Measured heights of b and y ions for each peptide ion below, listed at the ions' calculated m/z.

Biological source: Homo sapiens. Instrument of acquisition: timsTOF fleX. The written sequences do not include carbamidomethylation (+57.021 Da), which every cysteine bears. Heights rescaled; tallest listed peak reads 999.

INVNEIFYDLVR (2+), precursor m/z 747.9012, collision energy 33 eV
[
- (228.134,252) "b2"
- (327.203,442) "b3"
- (387.271,316) "y3"
- (441.246,123) "b4"
- (502.298,375) "y4"
- (570.288,409) "b5"
- (665.362,783) "y5"
- (683.372,394) "b6"
- (812.430,899) "y6"
- (830.441,204) "b7"
- (925.514,999) "y7"
- (993.504,130) "b8"
- (1054.557,357) "y8"
- (1108.531,74) "b9"
- (1168.600,475) "y9"
- (1221.615,204) "b10"
- (1267.668,152) "y10"
- (1320.683,260) "b11"
]

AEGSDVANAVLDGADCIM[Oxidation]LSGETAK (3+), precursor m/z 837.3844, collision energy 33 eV
[
- (319.198,616) "y3"
- (345.140,143) "b4"
- (426.710,480) "y8++"
- (448.240,324) "y4"
- (460.167,175) "b5"
- (483.252,318) "y9++"
- (505.262,545) "y5"
- (559.236,175) "b6"
- (563.268,506) "y10++"
- (592.294,973) "y6"
- (620.781,500) "y11++"
- (630.273,136) "b7"
- (684.810,383) "y13++"
- (705.378,986) "y7"
- (742.324,513) "y14++"
- (744.316,578) "b8"
- (798.866,292) "y15++"
- (815.353,474) "b9"
- (848.400,493) "y16++"
- (852.413,525) "y8"
- (883.919,370) "y17++"
- (914.421,999) "b10"
- (940.940,350) "y18++"
- (965.497,636) "y9"
- (976.459,480) "y19++"
- (1027.505,493) "b11"
- (1125.528,117) "y10"
- (1142.532,376) "b12"
- (1155.533,324) "y23++"
- (1199.554,58) "b13"
- (1240.555,266) "y11"
- (1270.591,260) "b14"
- (1311.592,292) "y12"
- (1385.618,272) "b15"
- (1545.649,285) "b16"
- (1596.724,292) "y15"
]

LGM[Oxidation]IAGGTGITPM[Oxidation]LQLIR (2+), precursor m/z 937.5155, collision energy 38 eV
[
- (318.148,274) "b3"
- (401.287,999) "y3"
- (431.232,630) "b4"
- (502.269,821) "b5"
- (529.346,684) "y4"
- (559.291,479) "b6"
- (616.312,671) "b7"
- (642.430,643) "y5"
- (717.360,260) "b8"
- (886.518,657) "y7"
- (887.466,671) "b10"
- (987.566,410) "y8"
- (988.513,260) "b11"
- (1100.650,315) "y9"
- (1157.671,698) "y10"
- (1345.685,657) "b14"
- (1372.762,657) "y13"
- (1443.799,657) "y14"
]

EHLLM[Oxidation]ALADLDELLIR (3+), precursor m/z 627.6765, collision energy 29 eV
[
- (401.287,460) "y3"
- (412.720,642) "b7++"
- (514.371,500) "y4"
- (529.298,389) "y9++"
- (619.808,587) "b11++"
- (643.414,999) "y5"
- (711.349,674) "b6"
- (758.441,365) "y6"
- (871.525,230) "y7"
- (895.471,555) "b8"
- (986.552,71) "y8"
- (1010.498,428) "b9"
- (1057.589,198) "y9"
]

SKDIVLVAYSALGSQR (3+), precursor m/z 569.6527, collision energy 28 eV
[
- (224.119,484) "y4++"
- (331.161,407) "b3"
- (378.237,489) "b7++"
- (390.210,391) "y3"
- (413.755,263) "b8++"
- (447.231,500) "y4"
- (495.287,433) "b9++"
- (543.314,366) "b5"
- (560.315,834) "y5"
- (574.322,561) "b11++"
- (631.352,360) "y6"
- (632.356,129) "y12++"
- (656.398,448) "b6"
- (718.384,999) "y7"
- (755.466,598) "b7"
- (826.503,561) "b8"
- (881.448,536) "y8"
- (952.485,304) "y9"
- (989.567,453) "b9"
- (1051.553,46) "y10"
- (1147.636,46) "b11"
- (1164.637,268) "y11"
]

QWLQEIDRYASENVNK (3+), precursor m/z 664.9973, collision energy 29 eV
[
- (261.156,125) "y2"
- (315.145,273) "b2"
- (360.224,243) "y3"
- (428.229,252) "b3"
- (474.267,56) "y4"
- (540.775,246) "y9++"
- (598.289,296) "y10++"
- (603.310,62) "y5"
- (652.325,163) "b10++"
- (654.831,341) "y11++"
- (685.330,187) "b5"
- (690.342,205) "y6"
- (695.841,335) "b11++"
- (719.352,999) "y12++"
- (760.362,130) "b12++"
- (761.379,388) "y7"
- (783.381,611) "y13++"
- (798.414,68) "b6"
- (817.384,175) "b13++"
- (839.923,454) "y14++"
- (924.442,196) "y8"
- (932.963,255) "y15++"
- (1195.570,80) "y10"
]